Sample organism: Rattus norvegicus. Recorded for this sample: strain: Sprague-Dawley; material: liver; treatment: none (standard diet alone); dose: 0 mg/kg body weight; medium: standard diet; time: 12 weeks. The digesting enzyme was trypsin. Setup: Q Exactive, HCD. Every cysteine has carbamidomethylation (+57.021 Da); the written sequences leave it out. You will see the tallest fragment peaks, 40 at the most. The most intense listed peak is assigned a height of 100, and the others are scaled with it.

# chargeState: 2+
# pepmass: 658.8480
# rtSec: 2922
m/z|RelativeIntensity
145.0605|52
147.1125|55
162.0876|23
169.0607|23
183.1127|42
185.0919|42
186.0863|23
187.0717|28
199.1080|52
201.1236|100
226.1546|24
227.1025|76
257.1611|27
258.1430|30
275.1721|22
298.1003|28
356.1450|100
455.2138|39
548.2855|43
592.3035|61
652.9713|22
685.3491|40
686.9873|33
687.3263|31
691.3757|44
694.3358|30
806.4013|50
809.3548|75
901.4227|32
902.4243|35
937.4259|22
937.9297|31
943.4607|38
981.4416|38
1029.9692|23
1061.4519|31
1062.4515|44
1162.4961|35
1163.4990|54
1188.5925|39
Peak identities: 147.1125 [y1 +K], 1188.5925 [y10], 226.1546 [b2 +KP]
Rank 1: KPDTIEVQQMK
Conf.: uncertain
Next best: KPDTIEVQMQK (outside chance)
These differ by one swap of neighbours.
Measured neutral mass: 1315.681 Da
Looks chimeric with: EVKPEEVTCSEHCLQK, 3+, precursor 658.31. Ions: 275.1721 [y2], 548.2855 [y4], 685.3491 [y5], 901.4227 [y7], 1061.4519 [y8], 1162.4961 [y9]